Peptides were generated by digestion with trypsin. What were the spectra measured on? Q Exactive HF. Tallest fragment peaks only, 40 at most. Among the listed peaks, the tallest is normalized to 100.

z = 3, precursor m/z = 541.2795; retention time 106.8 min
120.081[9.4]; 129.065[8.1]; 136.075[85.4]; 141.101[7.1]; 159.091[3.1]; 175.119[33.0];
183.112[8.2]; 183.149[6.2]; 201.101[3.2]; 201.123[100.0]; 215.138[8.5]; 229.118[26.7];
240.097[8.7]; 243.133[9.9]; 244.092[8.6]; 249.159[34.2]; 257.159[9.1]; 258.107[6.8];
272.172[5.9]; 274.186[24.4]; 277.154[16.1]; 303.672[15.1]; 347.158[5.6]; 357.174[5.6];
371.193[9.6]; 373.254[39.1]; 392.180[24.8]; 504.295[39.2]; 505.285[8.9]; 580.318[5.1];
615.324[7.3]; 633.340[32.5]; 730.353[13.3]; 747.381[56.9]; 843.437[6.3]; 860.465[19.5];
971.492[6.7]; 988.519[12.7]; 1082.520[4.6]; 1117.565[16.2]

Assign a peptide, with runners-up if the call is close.
1. DLYLEQLNEMVVR [99%]

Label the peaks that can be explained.
- 136.075: immonium Y
- 175.119: y(1)
- 201.123: a(2)
- 215.138: int. LE-CO
- 229.118: b(2)
- 240.097: int. EQ-H2O
- 243.133: int. LE
- 244.092: int. NE
- 249.159: int. LY-CO
- 257.159: y(2)-NH3
- 258.107: int. EQ
- 274.186: y(2)
- 277.154: int. LY
- 357.174: int. LNE
- 371.193: int. LEQ
- 373.254: y(3)
- 392.180: b(3)
- 504.295: y(4)
- 615.324: y(5)-H2O
- 633.340: y(5)
- 730.353: y(6)-NH3
- 747.381: y(6)
- 843.437: y(7)-NH3
- 860.465: y(7)
- 988.519: y(8)
- 1117.565: y(9)

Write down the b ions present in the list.
b2 and b3.

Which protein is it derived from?
Glucosyltransferase (rgpE, Q840X0), residues 429 to 441; number of other genes with the same peptide: 2.

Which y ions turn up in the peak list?
y1, y2, y3, y4, y5, y6, y7, y8 and y9.